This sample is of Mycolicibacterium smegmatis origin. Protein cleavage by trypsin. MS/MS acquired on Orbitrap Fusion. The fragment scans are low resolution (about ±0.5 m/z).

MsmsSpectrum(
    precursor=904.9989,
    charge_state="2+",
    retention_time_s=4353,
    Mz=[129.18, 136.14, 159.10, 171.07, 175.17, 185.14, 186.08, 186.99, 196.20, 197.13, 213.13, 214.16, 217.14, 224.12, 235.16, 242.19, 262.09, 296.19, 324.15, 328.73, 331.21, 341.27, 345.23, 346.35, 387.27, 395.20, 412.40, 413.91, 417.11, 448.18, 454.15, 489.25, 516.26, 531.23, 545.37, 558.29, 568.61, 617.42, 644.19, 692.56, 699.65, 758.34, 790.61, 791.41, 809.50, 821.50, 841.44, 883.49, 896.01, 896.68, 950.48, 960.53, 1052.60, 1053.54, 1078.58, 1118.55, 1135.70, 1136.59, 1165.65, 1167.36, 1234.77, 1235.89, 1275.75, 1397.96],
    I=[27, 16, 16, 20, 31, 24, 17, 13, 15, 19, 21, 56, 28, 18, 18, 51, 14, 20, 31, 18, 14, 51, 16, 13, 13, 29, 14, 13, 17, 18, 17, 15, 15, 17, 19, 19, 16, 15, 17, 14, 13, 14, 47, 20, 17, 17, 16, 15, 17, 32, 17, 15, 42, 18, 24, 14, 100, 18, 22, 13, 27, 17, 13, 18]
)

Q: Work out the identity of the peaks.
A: 175.17 (y1 +R), 345.23 (y3 +GL), 545.37 (y5 +LS), 692.56 (y6 +F), 821.50 (y7 +E), 950.48 (y8 +E), 1078.58 (y9 +K), 1135.70 (y10 +G), 568.61 (y10^2+), 1234.77 (y11 +V), 699.65 (y12^2+ +Y), 242.19 (b2 +QL), 341.27 (b3 +V), 412.40 (b4 +A), 224.12 (b2-H2O), 324.15 (b3-NH3), 395.20 (b4-NH3), 558.29 (b5-NH3), 214.16 (a2), 841.44 (b8-H2O or y15^2+), 896.01 (precursor-H2O^2+), 136.14 (imm(Y)), 1136.59 (y10 isotope), 1235.89 (y11 isotope)

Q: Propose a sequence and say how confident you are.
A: QLVAYVGKEEFLSGLR - secure

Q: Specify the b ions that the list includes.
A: b2, b3 and b4.

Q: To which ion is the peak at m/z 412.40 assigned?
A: The peak at m/z 412.40 is the ion b4, which here means the first 4 residues (QLVA), charge 1+.